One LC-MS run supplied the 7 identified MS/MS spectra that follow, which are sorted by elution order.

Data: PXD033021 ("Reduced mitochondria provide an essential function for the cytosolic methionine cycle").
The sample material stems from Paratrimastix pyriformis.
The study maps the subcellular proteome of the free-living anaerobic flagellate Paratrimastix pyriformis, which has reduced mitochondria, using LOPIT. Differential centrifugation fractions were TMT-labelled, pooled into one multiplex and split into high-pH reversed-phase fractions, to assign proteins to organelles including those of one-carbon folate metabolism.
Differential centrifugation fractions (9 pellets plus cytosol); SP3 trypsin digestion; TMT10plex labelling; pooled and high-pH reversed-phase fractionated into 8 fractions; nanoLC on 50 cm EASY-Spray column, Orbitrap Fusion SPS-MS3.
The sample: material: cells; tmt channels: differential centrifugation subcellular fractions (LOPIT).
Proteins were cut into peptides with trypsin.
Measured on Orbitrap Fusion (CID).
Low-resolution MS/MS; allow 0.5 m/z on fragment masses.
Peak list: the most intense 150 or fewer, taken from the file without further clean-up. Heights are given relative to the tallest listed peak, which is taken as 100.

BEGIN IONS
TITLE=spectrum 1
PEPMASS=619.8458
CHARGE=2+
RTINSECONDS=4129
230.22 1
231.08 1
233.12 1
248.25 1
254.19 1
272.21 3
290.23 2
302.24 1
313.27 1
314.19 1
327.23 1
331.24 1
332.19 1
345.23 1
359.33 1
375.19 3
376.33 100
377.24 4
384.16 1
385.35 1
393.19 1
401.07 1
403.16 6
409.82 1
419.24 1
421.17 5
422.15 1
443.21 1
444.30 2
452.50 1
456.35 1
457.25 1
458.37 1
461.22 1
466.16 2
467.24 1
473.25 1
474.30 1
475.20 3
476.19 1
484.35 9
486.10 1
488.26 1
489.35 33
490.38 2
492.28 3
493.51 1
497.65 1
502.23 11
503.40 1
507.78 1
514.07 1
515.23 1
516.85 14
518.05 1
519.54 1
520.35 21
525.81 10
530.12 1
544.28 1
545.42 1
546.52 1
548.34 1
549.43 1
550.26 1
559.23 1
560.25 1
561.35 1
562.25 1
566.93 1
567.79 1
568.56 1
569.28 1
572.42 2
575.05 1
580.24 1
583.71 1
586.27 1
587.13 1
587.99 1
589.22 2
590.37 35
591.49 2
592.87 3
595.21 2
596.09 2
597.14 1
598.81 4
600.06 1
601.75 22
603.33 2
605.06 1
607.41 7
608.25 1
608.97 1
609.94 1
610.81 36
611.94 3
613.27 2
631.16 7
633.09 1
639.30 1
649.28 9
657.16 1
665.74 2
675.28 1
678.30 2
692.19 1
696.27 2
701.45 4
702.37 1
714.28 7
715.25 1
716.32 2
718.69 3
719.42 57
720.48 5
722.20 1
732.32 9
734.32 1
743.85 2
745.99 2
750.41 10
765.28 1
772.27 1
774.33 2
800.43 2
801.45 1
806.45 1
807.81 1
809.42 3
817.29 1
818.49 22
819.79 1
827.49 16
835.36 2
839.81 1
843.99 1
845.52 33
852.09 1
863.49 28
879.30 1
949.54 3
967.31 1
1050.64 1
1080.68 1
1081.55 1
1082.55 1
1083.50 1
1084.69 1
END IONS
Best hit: TSTMVETLK(tmt) (very high, 99%)
Peak assignments: 272.21: b3-H2O | 290.23: b3 | 376.33: y1 | 377.24: y1 13C | 403.16: b4-H2O | 421.17: b4 | 422.15: b4 13C | 475.20: y6^2 | 489.35: y2 | 490.38: y2 13C | 492.28: a5 | 502.23: b5-H2O | 503.40: b5-H2O 13C | 516.85: y7-H2O^2 | 520.35: b5 | 525.81: y7^2 | 590.37: y3 | 591.49: y3 13C | 610.81: precursor-H2O^2 | 649.28: b6 | 701.45: y4-H2O | 702.37: y4-H2O 13C | 719.42: y4 | 720.48: y4 13C | 732.32: b7-H2O | 750.41: b7 | 818.49: y5 | 835.36: a8 | 863.49: b8 | 949.54: y6

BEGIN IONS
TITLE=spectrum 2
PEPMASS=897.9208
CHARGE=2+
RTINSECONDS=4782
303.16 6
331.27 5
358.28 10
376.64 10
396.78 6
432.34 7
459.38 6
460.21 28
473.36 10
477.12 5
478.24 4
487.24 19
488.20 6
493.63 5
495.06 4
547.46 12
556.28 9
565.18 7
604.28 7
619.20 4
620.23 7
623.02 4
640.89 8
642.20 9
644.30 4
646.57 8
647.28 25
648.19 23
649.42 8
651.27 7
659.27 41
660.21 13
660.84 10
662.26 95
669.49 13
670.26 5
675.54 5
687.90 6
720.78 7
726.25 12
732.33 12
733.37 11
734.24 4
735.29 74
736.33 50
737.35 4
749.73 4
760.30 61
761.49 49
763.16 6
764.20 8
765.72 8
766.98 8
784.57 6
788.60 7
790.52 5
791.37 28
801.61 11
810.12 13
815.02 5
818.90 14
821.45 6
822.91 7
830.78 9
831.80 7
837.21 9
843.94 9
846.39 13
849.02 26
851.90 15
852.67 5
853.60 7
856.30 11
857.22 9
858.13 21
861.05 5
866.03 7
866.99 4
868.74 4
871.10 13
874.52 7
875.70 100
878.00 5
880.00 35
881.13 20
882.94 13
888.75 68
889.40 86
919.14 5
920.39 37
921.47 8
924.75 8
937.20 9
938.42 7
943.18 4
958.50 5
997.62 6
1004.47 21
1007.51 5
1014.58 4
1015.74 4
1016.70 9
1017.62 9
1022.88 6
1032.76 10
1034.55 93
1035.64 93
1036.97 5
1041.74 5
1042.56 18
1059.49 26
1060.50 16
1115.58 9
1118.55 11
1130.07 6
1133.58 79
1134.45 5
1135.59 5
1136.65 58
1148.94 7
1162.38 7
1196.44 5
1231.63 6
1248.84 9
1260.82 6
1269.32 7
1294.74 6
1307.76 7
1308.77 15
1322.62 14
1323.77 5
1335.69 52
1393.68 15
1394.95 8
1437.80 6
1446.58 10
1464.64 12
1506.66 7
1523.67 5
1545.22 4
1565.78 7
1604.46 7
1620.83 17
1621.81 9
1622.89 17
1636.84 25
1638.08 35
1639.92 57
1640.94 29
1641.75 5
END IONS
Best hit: (tmt)-TESDEESQ(deam)WALNR (very high, 99%)
Peak assignments: 303.16: a1 | 331.27: b1 | 432.34: a2 | 460.21: b2 | 473.36: y4 | 547.46: b3 | 644.30: b4-H2O | 659.27: y5 | 660.21: y5 13C | 662.26: b4 | 791.37: b5 | 875.70: y7 | 889.40: precursor-H2O^2 | 920.39: b6 | 921.47: b6 13C | 1004.47: y8 | 1007.51: b7 | 1115.58: y9-H2O | 1118.55: b8-H2O | 1133.58: y9 | 1134.45: y9 13C | 1136.65: b8 | 1231.63: y10-NH3 | 1322.62: b9 | 1323.77: b9 13C | 1335.69: y11 | 1393.68: b10 | 1446.58: y12-H2O | 1464.64: y12 | 1506.66: b11 | 1620.83: b12 | 1621.81: b12 13C

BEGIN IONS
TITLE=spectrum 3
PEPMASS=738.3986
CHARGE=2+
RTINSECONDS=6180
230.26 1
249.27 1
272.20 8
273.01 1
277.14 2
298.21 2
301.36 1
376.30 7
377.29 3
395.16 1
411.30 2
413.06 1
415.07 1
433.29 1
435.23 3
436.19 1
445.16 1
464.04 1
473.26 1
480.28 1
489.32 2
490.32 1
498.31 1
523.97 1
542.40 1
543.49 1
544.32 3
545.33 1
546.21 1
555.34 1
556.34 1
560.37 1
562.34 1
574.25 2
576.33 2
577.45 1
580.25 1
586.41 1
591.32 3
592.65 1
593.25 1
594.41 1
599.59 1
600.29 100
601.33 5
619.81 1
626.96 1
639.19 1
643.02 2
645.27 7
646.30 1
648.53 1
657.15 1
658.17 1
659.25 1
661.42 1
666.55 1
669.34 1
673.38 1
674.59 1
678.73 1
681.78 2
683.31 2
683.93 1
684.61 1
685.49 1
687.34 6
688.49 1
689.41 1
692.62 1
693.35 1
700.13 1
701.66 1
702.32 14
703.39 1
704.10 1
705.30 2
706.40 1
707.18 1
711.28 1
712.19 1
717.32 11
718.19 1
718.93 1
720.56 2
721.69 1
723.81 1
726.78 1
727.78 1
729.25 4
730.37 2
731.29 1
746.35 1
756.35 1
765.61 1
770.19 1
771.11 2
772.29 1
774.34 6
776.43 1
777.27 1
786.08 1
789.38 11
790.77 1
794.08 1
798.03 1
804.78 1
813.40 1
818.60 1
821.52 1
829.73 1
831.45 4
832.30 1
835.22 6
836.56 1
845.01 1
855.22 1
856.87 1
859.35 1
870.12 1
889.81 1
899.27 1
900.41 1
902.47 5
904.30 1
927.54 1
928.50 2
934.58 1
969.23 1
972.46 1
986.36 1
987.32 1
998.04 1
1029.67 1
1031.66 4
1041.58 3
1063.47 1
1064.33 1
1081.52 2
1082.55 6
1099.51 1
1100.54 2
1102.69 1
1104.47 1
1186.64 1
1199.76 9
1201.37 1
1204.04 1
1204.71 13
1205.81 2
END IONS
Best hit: LYPAELSGPLYPR (very high, 99%)
Peak assignments: 272.20: y2 | 435.23: y3 | 436.19: y3 13C | 574.25: b5 | 591.32: y11-H2O^2 | 600.29: y11^2 | 645.27: y5 | 646.30: y5 13C | 687.34: b6 | 688.49: b6 13C | 702.32: y6 | 703.39: y6 13C | 774.34: b7 | 789.38: y7 | 831.45: b8 | 832.30: b8 13C | 902.47: y8 | 928.50: b9 | 1031.66: y9 | 1041.58: b10 | 1199.76: y11 | 1204.71: b11 | 1205.81: b11 13C

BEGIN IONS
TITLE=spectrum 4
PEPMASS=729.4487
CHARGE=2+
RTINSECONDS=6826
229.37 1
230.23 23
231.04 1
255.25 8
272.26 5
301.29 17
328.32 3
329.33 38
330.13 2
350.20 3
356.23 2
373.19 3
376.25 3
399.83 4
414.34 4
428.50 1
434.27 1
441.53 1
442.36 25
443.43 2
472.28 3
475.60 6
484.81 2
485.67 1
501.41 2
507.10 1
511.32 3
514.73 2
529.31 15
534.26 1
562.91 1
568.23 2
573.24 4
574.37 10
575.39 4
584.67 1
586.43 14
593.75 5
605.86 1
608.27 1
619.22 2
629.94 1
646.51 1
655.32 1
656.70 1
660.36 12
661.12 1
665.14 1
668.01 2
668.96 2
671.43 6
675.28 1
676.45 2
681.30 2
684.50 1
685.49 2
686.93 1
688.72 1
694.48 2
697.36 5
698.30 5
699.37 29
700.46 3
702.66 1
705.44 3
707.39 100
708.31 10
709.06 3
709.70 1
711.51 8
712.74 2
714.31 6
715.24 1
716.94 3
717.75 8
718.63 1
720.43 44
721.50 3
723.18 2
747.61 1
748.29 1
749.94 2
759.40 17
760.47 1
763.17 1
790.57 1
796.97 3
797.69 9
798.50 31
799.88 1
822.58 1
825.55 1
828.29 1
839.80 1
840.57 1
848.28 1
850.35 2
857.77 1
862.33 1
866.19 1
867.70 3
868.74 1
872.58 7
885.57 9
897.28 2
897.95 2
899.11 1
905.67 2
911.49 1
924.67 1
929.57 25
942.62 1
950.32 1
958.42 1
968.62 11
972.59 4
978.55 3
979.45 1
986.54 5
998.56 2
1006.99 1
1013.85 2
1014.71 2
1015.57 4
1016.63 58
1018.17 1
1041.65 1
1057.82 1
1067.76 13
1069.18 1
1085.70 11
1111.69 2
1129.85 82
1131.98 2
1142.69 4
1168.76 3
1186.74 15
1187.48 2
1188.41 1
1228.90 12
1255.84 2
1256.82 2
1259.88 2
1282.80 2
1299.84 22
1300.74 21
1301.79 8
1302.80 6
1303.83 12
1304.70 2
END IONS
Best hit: (tmt)-VLSGIVLGSIDR (very high, 99%)
Peak assignments: 301.29: a1 | 329.33: b1 | 414.34: a2 | 442.36: b2 | 443.43: b2 13C | 472.28: y4-H2O | 501.41: a3 | 511.32: b3-H2O | 529.31: b3 or y5-H2O | 586.43: b4 | 660.36: y6 | 671.43: a5 | 699.37: b5 | 700.46: b5 13C | 720.43: precursor-H2O^2 | 759.40: y7 | 760.47: y7 13C | 798.50: b6 | 872.58: y8 | 929.57: y9 | 968.62: b8 | 998.56: y10-H2O | 1016.63: y10 | 1111.69: y11-H2O | 1129.85: y11 | 1168.76: b10

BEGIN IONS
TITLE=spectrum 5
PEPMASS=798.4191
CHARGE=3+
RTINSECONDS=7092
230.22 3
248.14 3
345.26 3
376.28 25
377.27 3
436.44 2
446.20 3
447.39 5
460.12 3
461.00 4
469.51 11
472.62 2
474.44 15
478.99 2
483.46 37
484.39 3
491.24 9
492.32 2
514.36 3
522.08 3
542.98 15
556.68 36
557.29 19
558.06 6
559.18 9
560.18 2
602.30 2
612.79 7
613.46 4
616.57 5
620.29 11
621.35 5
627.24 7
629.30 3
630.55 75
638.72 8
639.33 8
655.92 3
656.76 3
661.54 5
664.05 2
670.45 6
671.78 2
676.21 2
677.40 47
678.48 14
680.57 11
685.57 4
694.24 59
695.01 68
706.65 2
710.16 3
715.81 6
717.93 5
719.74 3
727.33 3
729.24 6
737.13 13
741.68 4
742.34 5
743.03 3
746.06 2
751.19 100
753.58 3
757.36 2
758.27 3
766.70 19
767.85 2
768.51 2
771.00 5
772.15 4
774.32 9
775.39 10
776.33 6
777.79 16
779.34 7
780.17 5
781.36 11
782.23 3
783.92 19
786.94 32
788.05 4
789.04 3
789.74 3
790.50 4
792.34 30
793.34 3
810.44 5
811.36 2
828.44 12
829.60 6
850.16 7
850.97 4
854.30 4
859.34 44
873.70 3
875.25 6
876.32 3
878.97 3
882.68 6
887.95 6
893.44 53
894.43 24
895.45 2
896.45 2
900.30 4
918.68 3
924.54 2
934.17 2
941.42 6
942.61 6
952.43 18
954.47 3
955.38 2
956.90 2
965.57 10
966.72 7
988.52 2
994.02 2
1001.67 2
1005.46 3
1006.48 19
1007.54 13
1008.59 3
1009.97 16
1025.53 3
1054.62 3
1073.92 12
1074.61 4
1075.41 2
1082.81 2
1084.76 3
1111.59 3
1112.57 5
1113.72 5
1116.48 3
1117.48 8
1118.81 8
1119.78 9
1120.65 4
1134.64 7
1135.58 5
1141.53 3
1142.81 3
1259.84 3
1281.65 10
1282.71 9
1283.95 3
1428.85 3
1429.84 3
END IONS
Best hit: (tmt)-DTLAPTHFFQLTN(deam)GEDK(tmt) (very high, 98%)
Peak assignments: 345.26: b1 | 376.28: y1 | 377.27: y1 13C | 446.20: b2 | 483.46: b7^2 | 491.24: y2 | 492.32: y2 13C | 557.29: b8^2 | 620.29: y3 | 630.55: b9^2 | 677.40: y4 | 678.48: y4 13C | 694.24: b10^2 | 727.33: b5 | 751.19: b11^2 | 774.32: y5-H2O or y11-H2O^2 | 775.39: y5-NH3 | 776.33: y5-NH3 13C | 792.34: y5 | 793.34: y5 13C | 810.44: b6-H2O | 811.36: b6-H2O 13C | 828.44: b6 | 829.60: b6 13C | 859.34: b13^2 | 893.44: y6 | 894.43: y6 13C | 952.43: b15^2 | 965.57: b7 | 966.72: b7 13C | 988.52: y7-H2O | 1006.48: y7 | 1007.54: y7 13C | 1009.97: b16^2 | 1112.57: b8 | 1134.64: y8 | 1135.58: y8 13C | 1281.65: y9 | 1282.71: y9 13C

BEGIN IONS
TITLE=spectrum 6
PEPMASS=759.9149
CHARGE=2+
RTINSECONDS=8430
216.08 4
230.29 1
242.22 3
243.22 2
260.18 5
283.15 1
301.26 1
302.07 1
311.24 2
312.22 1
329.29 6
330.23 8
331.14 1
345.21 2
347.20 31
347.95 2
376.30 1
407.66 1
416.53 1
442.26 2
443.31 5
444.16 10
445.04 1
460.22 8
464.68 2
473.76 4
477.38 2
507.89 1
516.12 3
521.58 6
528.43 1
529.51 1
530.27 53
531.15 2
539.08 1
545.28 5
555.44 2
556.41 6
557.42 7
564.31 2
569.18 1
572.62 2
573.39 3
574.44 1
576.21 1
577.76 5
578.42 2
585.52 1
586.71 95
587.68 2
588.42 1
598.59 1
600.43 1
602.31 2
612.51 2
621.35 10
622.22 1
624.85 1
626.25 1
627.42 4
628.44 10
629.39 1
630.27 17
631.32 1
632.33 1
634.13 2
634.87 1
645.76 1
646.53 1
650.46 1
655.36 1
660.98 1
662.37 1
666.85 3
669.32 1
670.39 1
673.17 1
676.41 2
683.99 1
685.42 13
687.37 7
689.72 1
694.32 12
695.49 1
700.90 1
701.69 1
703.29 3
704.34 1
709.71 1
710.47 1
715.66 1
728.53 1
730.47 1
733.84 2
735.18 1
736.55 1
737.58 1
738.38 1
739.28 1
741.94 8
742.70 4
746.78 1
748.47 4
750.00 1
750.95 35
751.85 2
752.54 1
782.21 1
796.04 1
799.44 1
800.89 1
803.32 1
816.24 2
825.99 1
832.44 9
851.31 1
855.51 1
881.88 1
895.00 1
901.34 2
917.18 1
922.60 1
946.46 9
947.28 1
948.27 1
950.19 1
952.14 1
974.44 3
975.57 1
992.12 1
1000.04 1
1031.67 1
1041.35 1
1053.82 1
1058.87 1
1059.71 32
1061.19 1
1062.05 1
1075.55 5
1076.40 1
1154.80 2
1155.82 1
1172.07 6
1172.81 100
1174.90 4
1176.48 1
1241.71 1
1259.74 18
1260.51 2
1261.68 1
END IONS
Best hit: (tmt)-DVTGTENLISQL (very high, 99%)
Peak assignments: 242.22: y2-H2O | 260.18: y2 | 329.29: y3-H2O | 330.23: y3-NH3 | 345.21: b1 | 347.20: y3 | 442.26: y4-H2O | 443.31: y4-NH3 | 444.16: b2 | 445.04: b2 13C | 460.22: y4 | 545.28: b3 | 556.41: y5-NH3 | 573.39: y5 | 574.44: y5 13C | 685.42: b5-H2O | 687.37: y6 | 703.29: b5 | 704.34: b5 13C | 750.95: precursor-H2O^2 | 832.44: b6 | 946.46: b7 | 947.28: b7 13C | 974.44: y9 | 975.57: y9 13C | 1059.71: b8 | 1075.55: y10 | 1076.40: y10 13C | 1154.80: b9-H2O | 1155.82: b9-H2O 13C | 1172.81: b9 | 1259.74: b10

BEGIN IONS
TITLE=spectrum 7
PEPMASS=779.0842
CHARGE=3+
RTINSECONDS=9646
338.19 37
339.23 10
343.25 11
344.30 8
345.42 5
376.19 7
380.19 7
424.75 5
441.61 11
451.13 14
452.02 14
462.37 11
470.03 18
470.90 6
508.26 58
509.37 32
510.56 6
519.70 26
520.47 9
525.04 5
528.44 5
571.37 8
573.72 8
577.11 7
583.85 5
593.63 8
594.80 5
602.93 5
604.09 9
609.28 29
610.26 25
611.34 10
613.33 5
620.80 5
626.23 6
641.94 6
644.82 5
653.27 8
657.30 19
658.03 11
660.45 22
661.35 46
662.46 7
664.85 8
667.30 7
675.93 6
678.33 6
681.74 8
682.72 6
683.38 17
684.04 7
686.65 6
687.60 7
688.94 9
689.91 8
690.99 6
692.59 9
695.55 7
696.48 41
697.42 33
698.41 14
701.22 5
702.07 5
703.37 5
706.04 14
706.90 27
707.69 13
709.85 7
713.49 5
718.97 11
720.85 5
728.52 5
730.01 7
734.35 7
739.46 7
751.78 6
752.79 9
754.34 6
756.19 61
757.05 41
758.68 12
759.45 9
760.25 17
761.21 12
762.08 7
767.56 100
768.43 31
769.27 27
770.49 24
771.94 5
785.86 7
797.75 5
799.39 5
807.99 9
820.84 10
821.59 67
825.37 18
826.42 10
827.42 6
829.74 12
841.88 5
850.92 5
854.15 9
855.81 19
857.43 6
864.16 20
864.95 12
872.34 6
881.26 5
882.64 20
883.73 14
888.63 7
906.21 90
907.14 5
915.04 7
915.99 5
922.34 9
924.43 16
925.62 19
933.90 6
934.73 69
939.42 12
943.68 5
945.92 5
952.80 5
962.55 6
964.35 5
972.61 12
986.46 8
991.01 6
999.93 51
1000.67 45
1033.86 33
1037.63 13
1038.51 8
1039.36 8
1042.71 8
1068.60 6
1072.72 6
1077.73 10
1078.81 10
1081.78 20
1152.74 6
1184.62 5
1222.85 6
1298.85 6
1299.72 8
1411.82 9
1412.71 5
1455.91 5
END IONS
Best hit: (tmt)-LPWAALGVDC(cam)VVESTGIYR (very high, 99%)
Peak assignments: 338.19: y2 | 343.25: b1 | 451.13: y3 | 508.26: y4 | 609.28: y5 | 657.30: b10^2 | 678.33: y6-H2O | 696.48: y6 | 718.97: y13-H2O^2 | 756.19: b12^2 | 825.37: y7 | 826.42: y7 13C | 864.16: b14^2 | 924.43: y8 | 999.93: b17^2 | 1037.63: b8 | 1038.51: b8 13C | 1152.74: b9 | 1411.82: b11 | 1412.71: b11 13C